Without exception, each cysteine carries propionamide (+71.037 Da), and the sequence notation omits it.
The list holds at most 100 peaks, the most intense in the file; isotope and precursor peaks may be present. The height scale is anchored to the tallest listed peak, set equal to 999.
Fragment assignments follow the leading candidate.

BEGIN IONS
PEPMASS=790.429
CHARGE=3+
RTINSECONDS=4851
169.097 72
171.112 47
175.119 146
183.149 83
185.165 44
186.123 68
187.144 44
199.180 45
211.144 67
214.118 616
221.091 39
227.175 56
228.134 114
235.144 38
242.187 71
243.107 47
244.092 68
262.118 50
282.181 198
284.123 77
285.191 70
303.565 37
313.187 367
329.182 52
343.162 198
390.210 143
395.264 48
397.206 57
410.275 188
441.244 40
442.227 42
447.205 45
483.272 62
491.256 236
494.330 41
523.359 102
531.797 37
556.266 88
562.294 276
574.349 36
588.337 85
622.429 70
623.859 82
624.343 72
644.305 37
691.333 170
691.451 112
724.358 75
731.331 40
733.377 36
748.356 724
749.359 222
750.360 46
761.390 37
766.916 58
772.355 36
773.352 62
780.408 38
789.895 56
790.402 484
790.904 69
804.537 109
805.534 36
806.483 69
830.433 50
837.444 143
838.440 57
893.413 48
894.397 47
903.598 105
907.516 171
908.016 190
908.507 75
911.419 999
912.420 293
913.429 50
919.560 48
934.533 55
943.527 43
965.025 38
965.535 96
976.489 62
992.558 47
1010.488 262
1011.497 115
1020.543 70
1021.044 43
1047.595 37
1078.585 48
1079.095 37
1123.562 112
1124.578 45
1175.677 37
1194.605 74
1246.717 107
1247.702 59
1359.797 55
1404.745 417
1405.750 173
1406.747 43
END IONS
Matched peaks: 175.119 (y1) | 390.210 (y3) | 491.256 (y4) | 562.294 (y5) | 691.333 (y6) | 748.356 (y7) | 911.419 (y8) | 1010.488 (y9) | 1123.562 (y10) | 1194.605 (y11) | 1404.745 (y13) | 766.916 (y14++) | 907.516 (y17++) | 965.025 (y18++) | 1078.585 (y20++) | 214.118 (b2) | 313.187 (b3) | 441.244 (b4) | 556.266 (b5) | 724.358 (b7) | 837.444 (b8) | 965.535 (b9) | 483.272 (b9++) | 531.797 (b10++) | 1175.677 (b11) | 588.337 (b11++) | 1246.717 (b12) | 623.859 (b12++) | 1359.797 (b13) | 731.331 (y7-NH3) | 893.413 (y8-H2O) | 894.397 (y8-NH3) | 447.205 (y8-H2O++) | 1020.543 (y19-NH3++) | 186.123 (a2) | 285.191 (a3) | 169.097 (int(PA)) | 183.149 (int(PL-CO)) | 211.144 (int(PL)) | 221.091 (int(YG)) | 228.134 (int(VQ)) | 242.187 (int(LK)) | 244.092 (int(QD)) | 282.181 (int(PAL)) | 284.123 (int(DPA)) | 343.162 (int(VQD)) | 395.264 (int(PLAL)) | 397.206 (int(DPAL)) | 410.275 (int(PALK)) | 442.227 (int(VVQD)) | 494.330 (int(PLALV)) | 749.359 (y7 iso1) | 750.360 (y7 iso2) | 908.016 (y17++ iso1) | 912.420 (y8 iso1) | 913.429 (y8 iso2) | 1011.497 (y9 iso1) | 1021.044 (y19-NH3++ iso1) | 1079.095 (y20++ iso1) | 1405.750 (y13 iso1) | 1406.747 (y13 iso2)
Sequence: [Carbamyl]-AVVQDPALKPLALVYGEATSQR
Match confidence: probable, 90%
Monoisotopic mass: 2368.2751 Da; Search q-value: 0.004; Protein match: Carbonic anhydrase (CA2, F1N0H3); Neutral mass: 2368.265 Da; Stretches of unproven order: A1-V2, P6-A7, S20-Q21

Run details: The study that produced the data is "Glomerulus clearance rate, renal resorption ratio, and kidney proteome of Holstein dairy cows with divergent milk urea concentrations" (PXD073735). Organism of origin: Bos taurus. The digestion used trypsin. The instrument was Q Exactive HF.